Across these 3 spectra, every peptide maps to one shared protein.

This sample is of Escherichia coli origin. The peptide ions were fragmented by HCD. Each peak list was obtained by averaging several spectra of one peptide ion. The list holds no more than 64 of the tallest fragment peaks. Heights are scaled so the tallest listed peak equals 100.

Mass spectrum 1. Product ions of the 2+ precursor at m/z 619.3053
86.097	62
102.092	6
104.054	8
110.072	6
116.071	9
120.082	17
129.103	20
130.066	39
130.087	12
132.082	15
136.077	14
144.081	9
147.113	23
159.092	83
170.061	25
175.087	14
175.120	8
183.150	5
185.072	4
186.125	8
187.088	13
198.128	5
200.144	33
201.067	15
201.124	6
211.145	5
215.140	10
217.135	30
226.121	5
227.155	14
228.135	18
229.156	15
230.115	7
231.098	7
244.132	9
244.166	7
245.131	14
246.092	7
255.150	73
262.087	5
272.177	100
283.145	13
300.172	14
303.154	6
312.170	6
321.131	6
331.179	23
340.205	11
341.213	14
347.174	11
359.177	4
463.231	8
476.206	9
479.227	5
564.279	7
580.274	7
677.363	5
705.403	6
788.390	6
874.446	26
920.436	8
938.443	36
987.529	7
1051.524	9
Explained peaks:
imm(L/I)	86.097
imm(M)	104.054
y1-H2O	129.103
y1-NH3	130.087
y1	147.113
imm(W)	159.092
internal LGG	228.135
internal GGM[Oxidation]	262.087
a2	272.177
b2	300.172
y3	463.231
y4	564.279
y5	677.363
y8-CH4SO	874.446
y8-H2O	920.436
y8	938.443
y9-CH4SO	987.529
y9	1051.524
Suggested sequence: WLGGM[Oxidation]LTN[Oxidation]WK
Conf.: 0.95
Runners-up: none close

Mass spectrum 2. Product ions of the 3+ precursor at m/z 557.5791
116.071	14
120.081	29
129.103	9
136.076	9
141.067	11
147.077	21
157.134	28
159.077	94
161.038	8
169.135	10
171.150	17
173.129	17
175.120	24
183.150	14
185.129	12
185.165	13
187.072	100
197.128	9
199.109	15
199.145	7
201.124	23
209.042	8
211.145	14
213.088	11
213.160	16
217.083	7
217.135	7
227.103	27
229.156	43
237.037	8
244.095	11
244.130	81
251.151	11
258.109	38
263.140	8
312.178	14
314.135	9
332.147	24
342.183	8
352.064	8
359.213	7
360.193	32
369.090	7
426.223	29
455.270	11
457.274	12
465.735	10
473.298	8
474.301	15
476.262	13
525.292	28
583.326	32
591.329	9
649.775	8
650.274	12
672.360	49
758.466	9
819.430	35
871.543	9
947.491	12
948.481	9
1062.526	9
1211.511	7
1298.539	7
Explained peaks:
imm(F)	120.081
a2	159.077
y1	175.120
b2	187.072
b3	258.109
y2	312.178
y3	426.223
y7-NH3 2+	465.735
y4	525.292
y5	672.360
y6	819.430
y7	947.491
y7 M+1	948.481
Suggested sequence: DAALSC[Trioxidation]DQFFVNHR
Conf.: 0.99
Runners-up: none close

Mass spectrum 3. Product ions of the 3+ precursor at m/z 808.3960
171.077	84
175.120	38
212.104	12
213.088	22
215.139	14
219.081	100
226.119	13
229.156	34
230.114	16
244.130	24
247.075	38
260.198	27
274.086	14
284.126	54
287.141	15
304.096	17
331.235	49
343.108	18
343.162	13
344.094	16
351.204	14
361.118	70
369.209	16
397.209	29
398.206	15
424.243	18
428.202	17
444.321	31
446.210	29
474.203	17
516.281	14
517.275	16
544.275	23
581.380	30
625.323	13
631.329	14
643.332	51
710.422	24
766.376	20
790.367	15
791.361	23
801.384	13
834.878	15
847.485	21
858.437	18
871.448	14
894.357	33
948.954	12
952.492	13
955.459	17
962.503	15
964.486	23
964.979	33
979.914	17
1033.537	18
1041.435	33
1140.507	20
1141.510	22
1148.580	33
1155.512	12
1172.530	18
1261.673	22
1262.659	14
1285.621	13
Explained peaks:
a2	219.081
b2	247.075
y2	260.198
b3	304.096
y3	331.235
b4-H2O	343.108
b4	361.118
y7 2+	424.243
y4	444.321
a5	446.210
b5	474.203
y9 2+	517.275
y5	581.380
y11 2+	631.329
y6	710.422
y7	847.485
y8	962.503
y9	1033.537
y10	1148.580
y11	1261.673
y11 M+1	1262.659
Suggested sequence: DMGGLPD[Methylthio]ALFVIDADHEHIAIK
Conf.: 0.99
Runners-up: none close

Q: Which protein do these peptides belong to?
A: Small ribosomal subunit protein uS2 (rpsB, P0A7V0).

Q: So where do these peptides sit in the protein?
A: DAALSCDQFFVNHR (82-95), WLGGMLTNWK (96-105), DMGGLPDALFVIDADHEHIAIK (153-174).

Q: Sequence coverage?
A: Out of 241 residues, 46; that is 19%.